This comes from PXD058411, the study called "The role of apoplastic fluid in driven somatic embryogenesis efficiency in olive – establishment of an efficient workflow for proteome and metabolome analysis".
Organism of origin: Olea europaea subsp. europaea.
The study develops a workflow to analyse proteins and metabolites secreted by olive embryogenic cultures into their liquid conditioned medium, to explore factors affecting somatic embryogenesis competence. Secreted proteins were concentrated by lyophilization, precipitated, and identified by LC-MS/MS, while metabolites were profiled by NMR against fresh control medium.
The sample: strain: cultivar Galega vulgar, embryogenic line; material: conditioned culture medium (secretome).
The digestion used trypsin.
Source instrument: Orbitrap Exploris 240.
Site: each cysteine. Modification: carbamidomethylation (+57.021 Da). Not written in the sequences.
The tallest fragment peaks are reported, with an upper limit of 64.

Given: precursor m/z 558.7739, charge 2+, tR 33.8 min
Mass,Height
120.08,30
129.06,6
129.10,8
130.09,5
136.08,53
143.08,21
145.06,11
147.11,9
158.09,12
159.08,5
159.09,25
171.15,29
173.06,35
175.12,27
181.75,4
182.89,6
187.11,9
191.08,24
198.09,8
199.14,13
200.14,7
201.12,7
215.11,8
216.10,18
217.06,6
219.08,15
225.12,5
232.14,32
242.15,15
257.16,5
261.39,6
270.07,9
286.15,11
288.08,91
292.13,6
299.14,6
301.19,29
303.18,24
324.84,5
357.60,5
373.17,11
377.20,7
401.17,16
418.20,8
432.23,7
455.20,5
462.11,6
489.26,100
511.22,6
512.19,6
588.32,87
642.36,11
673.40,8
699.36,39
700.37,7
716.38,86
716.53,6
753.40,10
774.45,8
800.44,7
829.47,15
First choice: DGDLQVWAGR [firm]
Precursor mass error: -2.4 ppm
Organism: Olea europaea
Neutral mass: 1115.533 Da
Order not shown by the fragments: D1-G2
Identified fragments:
* 129.06 = int(AG)
* 145.06 = a2
* 158.09 = y1-NH3
* 159.09 = Imm-W
* 173.06 = b2
* 175.12 = y1
* 215.11 = y2-NH3
* 232.14 = y2
* 242.15 = int(LQ)
* 270.07 = b3-H2O
* 286.15 = y3-NH3
* 288.08 = b3
* 303.18 = y3
* 373.17 = a4
* 401.17 = b4
* 489.26 = y4
* 511.22 = b5-H2O
* 512.19 = b5-NH3
* 588.32 = y5
* 699.36 = y6-NH3
* 716.38 = y6
* 829.47 = y7